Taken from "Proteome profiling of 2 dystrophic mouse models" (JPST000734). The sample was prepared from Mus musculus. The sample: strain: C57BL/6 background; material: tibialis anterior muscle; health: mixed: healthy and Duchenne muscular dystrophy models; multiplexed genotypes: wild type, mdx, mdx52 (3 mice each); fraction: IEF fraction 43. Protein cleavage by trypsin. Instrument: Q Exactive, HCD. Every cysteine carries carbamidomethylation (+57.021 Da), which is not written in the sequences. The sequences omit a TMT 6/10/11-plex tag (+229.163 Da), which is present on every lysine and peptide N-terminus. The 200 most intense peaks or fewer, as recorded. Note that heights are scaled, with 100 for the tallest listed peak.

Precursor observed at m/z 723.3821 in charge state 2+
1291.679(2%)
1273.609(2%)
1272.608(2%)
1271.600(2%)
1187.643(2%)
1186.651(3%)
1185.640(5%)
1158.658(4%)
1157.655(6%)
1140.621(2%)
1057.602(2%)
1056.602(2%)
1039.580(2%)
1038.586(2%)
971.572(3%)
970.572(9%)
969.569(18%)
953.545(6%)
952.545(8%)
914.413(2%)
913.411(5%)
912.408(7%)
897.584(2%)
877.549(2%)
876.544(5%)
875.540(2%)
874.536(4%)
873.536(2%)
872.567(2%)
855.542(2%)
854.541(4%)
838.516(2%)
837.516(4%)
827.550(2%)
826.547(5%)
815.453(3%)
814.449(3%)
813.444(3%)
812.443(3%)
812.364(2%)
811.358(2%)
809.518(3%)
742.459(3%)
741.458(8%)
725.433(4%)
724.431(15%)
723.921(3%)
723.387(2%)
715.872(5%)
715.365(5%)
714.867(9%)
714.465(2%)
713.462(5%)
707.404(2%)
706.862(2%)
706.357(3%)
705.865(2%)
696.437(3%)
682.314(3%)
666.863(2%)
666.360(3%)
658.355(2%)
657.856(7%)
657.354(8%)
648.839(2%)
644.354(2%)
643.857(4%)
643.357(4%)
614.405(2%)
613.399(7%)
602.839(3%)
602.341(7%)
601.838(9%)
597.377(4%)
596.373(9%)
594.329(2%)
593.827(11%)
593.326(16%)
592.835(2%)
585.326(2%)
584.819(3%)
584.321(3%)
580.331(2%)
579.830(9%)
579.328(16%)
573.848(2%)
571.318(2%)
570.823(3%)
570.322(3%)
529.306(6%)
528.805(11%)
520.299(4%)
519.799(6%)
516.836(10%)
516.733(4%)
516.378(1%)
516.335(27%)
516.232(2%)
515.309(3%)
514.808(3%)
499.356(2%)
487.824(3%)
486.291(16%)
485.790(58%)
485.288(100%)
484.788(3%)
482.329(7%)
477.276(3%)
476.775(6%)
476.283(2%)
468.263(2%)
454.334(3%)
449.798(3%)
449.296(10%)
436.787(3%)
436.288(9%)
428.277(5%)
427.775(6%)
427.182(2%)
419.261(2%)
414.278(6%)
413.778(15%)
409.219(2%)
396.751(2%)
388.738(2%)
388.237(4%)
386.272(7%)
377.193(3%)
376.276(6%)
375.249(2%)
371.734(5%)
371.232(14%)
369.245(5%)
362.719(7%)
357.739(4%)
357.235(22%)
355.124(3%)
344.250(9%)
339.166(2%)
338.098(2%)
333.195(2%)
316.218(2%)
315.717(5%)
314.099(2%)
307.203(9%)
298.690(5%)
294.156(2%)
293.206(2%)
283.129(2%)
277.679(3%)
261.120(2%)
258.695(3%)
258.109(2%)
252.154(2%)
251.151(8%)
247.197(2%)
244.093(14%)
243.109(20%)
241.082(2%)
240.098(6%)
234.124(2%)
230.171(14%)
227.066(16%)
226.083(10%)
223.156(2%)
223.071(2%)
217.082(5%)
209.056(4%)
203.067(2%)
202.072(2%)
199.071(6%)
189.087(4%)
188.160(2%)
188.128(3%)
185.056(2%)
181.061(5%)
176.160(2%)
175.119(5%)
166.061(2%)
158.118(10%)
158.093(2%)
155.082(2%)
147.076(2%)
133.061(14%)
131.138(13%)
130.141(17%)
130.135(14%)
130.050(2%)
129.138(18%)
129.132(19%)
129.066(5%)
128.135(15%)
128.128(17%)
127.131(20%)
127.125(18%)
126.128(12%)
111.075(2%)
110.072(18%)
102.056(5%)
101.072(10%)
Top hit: RLNQLDSEQN
Confidence: almost certain
Modifications: only the fixed ones; Molecular formula: C56[13C]4H101N18[15N]O22; Explained intensity: 56%; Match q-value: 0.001; From protein: Leucine-rich single-pass membrane protein 1 (Lsmem1, Q3UQS2); Position in protein: 119-128; Protein's organism: Mus musculus; Residues the ladder does not order: none
Marked peaks:
  101.072 imm. Q
  102.056 imm. E
  126.128 tag reporter
  127.125 tag reporter
  127.131 tag reporter
  128.128 tag reporter
  128.135 tag reporter
  129.132 tag reporter
  129.138 tag reporter
  130.135 tag reporter
  130.141 tag reporter
  131.138 tag reporter
  133.061 y1
  230.171 whole tag
  243.109 y2-H2O
  244.093 y2-NH3
  261.120 y2
  386.272 b1
  419.261 b5-NH3++
  427.775 b5++
  428.277 b5++ isotope
  476.283 b6-H2O++
  476.775 b6-NH3++
  477.276 b6-NH3++ isotope
  482.329 b2-NH3
  485.288 b6++
  485.790 b6++ isotope
  486.291 b6++ 2nd isotope
  499.356 b2
  519.799 b7-H2O++
  520.299 b7-H2O++ isotope
  528.805 b7++
  529.306 b7++ isotope
  584.321 b8-H2O++
  584.819 b8-H2O++ isotope
  585.326 b8-H2O++ 2nd isotope
  593.326 b8++
  593.827 b8++ isotope
  594.329 b8++ 2nd isotope
  596.373 b3-NH3
  597.377 b3-NH3 isotope
  613.399 b3
  614.405 b3 isotope
  648.839 b9-NH3++
  657.354 b9++
  657.856 b9++ isotope
  658.355 b9++ 2nd isotope
  713.462 a4
  714.465 a4 isotope
  714.867 parent-NH3++
  715.365 parent-NH3++ isotope
  715.872 parent-NH3++ 2nd isotope
  723.387 parent++
  741.458 b4
  742.459 b4 isotope
  826.547 a5
  827.550 a5 isotope
  837.516 b5-NH3
  838.516 b5-NH3 isotope
  854.541 b5
  855.542 b5 isotope
  952.545 b6-NH3
  953.545 b6-NH3 isotope
  969.569 b6
  970.572 b6 isotope
  971.572 b6 2nd isotope
  1038.586 b7-H2O
  1039.580 b7-NH3
  1056.602 b7
  1057.602 b7 isotope
  1157.655 a8
  1158.658 a8 isotope
  1185.640 b8
  1186.651 b8 isotope